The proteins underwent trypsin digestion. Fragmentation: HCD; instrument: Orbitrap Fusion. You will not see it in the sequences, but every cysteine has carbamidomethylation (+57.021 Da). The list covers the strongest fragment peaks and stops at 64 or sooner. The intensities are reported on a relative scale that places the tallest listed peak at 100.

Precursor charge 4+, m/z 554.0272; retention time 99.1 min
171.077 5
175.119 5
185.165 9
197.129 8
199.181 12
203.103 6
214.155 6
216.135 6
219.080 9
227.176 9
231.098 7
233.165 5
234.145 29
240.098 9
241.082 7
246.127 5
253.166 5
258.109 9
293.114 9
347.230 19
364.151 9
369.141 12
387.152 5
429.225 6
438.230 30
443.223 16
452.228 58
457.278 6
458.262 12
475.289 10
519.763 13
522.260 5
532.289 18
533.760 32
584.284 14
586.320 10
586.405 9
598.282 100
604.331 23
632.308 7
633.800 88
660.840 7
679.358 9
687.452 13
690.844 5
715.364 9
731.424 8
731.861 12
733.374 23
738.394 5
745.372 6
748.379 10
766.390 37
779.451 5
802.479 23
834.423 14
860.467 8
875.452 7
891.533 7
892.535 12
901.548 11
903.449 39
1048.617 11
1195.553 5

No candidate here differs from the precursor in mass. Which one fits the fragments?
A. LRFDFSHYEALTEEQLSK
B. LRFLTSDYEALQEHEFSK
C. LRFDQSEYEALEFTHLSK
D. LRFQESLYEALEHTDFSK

It is A, LRFDFSHYEALTEEQLSK.

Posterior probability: 99%
Annotation: b9 2+ (598.282) | b10 2+ (633.800) | b7 2+ (452.228) | b7 (903.449) | b6 (766.390) | b8 2+ (533.760) | y2 (234.145) | y5 (604.331) | y6 (733.374) | y3 (347.230) | b4 (532.289) | b7-H2O 2+ (443.223) | y7 (834.423) | y4-NH3 (458.262) | b12-H2O 2+ (731.861) | int(EEQ-H2O) (369.141) | b6-H2O (748.379) | y4 (475.289) | y5-H2O (586.320) | y6-H2O (715.364) | int(EQ) (258.109) | int(YE) (293.114) | b5 (679.358) | int(YEA) (364.151) | int(EQ-H2O) (240.098) | int(TE) (231.098) | a7 (875.452) | int(TE-CO) (203.103) | y2-H2O (216.135) | y4-H2O (457.278) | int(EEQ) (387.152) | a6 (738.394) | b9 (1195.553) | b2-NH3 (253.166)